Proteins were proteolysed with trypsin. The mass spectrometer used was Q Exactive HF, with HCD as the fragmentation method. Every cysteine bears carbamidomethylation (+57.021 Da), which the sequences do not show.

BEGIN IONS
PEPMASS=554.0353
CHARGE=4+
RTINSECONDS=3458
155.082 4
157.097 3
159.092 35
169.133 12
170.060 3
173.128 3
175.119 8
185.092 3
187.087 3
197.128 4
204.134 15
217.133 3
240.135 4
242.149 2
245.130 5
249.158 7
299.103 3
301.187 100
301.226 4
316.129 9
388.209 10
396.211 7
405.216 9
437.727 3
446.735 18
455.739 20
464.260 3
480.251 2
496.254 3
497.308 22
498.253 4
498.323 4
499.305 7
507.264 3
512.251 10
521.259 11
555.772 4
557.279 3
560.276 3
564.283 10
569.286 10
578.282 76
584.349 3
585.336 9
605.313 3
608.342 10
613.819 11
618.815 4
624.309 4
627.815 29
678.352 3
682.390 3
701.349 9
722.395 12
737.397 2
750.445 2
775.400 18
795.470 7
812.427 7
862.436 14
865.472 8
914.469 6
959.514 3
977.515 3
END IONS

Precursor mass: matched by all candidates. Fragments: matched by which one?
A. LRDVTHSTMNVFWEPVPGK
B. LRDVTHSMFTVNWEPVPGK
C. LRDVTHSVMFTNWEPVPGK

Answer: A
Tally of matched b and y ions: 15 for A, 9 for B and 10 for C.

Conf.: 99%
Fragment matches:
- y2, 204.134
- y3, 301.187
- y5, 497.308
- y5++, 249.158
- y7, 812.427
- y8, 959.514
- y8++, 480.251
- b5, 585.336
- b6, 722.395
- b7++, 405.216
- b8++, 455.739
- b9++, 521.259
- b10++, 578.282
- b11++, 627.815
- b12++, 701.349
- y6-H2O, 608.342
- b7-H2O++, 396.211
- b8-H2O++, 446.735
- b9-H2O++, 512.251
- b10-H2O++, 569.286
- b11-H2O++, 618.815
- internal PG, 155.082
- internal PV-CO, 169.133
- internal PV, 197.128
- internal WE, 316.129
- immonium W, 159.092